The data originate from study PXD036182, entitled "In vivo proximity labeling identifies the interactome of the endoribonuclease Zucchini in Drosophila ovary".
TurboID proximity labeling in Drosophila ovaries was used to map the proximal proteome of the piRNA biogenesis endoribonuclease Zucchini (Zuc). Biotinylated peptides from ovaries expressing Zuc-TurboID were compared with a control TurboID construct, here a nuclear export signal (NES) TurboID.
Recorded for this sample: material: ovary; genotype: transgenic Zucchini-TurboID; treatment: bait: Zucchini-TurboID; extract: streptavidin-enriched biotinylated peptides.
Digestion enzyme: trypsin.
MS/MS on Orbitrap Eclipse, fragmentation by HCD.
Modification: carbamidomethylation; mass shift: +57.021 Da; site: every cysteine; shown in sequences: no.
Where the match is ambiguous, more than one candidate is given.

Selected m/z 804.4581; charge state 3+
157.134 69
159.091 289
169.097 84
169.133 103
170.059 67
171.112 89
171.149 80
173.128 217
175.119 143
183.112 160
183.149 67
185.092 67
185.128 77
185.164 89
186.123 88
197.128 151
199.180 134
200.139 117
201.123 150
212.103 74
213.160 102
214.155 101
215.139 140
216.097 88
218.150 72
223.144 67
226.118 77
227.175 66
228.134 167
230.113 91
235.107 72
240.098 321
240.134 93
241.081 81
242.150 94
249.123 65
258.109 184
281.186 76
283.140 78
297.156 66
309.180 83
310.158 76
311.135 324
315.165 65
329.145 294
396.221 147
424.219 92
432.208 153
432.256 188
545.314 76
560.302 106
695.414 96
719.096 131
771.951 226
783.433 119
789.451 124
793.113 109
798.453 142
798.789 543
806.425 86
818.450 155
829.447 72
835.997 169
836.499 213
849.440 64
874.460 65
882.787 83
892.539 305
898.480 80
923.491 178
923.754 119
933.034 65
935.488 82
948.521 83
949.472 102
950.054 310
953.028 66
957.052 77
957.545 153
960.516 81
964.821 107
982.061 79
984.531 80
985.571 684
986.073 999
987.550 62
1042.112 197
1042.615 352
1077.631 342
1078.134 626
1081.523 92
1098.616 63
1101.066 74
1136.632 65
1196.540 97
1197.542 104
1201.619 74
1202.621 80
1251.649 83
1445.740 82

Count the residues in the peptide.
Length: 23 residues.

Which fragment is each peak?
986.073 [y19^2 M+1] | 985.571 [y19^2] | 1078.134 [y21^2 M+1] | 798.789 [prec-NH3^3] | 1042.615 [y20^2 M+1] | 1077.631 [y21^2] | 311.135 [b3-H2O] | 240.098 [b2-H2O] | 950.054 [y18^2] | 892.539 [y17^2] | 329.145 [b3] | 771.951 [y15^2] | 836.499 [y16^2 M+1] | 1042.112 [y20^2] | 432.256 [y4] | 258.109 [b2] | 835.997 [y16^2] | 175.119 [y1] | 798.453 [prec-H2O^3] | 424.219 [b4-H2O] | 230.113 [a2] | 241.081 [b2-NH3]

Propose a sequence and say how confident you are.
EQAIADIKSGVVRILVATDVASR (confidence 99%)

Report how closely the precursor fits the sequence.
With a calculated m/z of 804.4587, the error comes to -0.8 ppm.

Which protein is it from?
RNA helicase (Dmel\CG7878, Q7K4L8), residues 569 to 591.